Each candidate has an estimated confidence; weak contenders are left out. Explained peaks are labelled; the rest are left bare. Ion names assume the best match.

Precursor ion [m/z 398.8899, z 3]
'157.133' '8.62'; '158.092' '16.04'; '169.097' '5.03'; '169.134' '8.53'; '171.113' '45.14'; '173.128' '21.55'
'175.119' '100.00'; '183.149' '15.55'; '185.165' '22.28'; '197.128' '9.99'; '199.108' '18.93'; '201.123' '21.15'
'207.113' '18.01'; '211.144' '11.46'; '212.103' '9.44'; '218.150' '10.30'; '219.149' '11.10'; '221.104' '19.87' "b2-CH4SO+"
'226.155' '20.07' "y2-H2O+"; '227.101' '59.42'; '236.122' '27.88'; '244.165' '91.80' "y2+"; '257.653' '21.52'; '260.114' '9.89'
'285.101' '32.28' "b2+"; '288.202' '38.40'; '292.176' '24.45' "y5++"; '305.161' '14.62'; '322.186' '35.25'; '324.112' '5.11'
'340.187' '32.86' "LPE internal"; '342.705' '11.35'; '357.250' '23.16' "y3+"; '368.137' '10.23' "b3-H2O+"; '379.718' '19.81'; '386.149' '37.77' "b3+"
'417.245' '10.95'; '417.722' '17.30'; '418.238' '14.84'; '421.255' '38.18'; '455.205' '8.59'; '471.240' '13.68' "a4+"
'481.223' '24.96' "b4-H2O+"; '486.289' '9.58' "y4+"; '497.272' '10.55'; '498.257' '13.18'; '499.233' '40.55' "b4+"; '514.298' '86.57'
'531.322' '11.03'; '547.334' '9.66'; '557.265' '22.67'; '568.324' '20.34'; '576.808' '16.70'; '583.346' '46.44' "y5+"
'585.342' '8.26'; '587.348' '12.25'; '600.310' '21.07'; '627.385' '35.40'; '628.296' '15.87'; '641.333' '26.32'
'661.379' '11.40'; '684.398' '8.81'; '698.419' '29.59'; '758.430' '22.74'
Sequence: HM(ox)TILPELPK (almost certain)
PTMs: oxidation on M2
Monoisotopic mass: 1193.6478 Da
Mass error: +0.0 ppm
Matched intensity: 29%
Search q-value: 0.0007
Protein: AMP-binding enzyme (SPO3003, Q5LP47)
Residues the ladder does not order: H1-M2, P9-K10

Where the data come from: Organisms in this study: Alteromonas macleodii and Ruegeria pomeroyi DSS-3. The sample: strain: DSS-3; material: cells; medium: glucose + acetate. Protein digestion was performed with trypsin. What were the spectra measured on? Orbitrap Fusion.